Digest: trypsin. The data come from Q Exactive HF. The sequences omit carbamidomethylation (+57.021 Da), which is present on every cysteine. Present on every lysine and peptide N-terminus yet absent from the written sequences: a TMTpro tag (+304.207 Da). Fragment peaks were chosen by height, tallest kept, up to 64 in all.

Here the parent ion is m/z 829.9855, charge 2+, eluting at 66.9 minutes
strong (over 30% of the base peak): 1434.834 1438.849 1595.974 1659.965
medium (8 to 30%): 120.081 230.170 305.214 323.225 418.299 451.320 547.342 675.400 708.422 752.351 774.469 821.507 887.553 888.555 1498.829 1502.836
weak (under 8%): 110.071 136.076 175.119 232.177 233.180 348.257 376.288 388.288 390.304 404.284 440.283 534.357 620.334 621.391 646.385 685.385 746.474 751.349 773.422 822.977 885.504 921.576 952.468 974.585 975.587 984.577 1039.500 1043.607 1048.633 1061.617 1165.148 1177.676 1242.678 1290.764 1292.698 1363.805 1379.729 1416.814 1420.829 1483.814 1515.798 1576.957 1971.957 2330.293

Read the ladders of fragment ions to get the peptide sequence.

Neutral mass 1657.956 Da (precursor m/z 829.9855, 2+).

Take water plus a proton (19.018) as the start and read the y series from the C-terminus:
y1 451.320: +432.302 = K(+304.21)
y3 685.385: +234.065 = a gap that may be M(+15.99) + S (this step gives no order)
y5 885.504: +200.119 = a gap that may be L/I + S, or T + V (this step gives no order)
y6 984.577: +99.073 = V
From the final y ion to the whole peptide (MH+): 674.39 = a gap that this step does not resolve

b-ion ladder, read starting at the N-terminus, from a single proton (1.007):
b1 418.299: +417.292 = L/I with the terminal +304.21
b2 547.342: +129.043 = E
b3 675.400: +128.058 = Q
b4 774.469: +99.069 = V
b5 887.553: +113.084 = L/I
b6 974.585: +87.032 = S
b7 1061.617: +87.032 = S
Gap from the last b ion to MH+ - H2O: 579.34 = a gap that may be K(+304.21) + M(+15.99) (this step gives no order)

Between the cleavages of b 1061.617 and y 451.320, by the precursor mass: 147.03 = M(+15.99)

matched_peptide = LEQVLSSM(+15.99)K; calculated_mass = 1657.957 Da. These steps cannot tell L from I.

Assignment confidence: 99%
Fragment annotation: tag ion = 305.214, a(1) = 390.304, b(1) = 418.299, y(1) = 451.320, y(2)-CH4SO = 534.357, b(2) = 547.342, y(3)-CH4SO = 621.391, b(3) = 675.400, y(3) = 685.385, y(4)-CH4SO = 708.422, a(4) = 746.474, b(4) = 774.469, y(5)-CH4SO = 821.507, y(5) = 885.504, b(5) = 887.553, b(6) = 974.585, y(6) = 984.577, b(7)-H2O = 1043.607, y(7)-CH4SO = 1048.633, b(7) = 1061.617, y(8)-CH4SO = 1177.676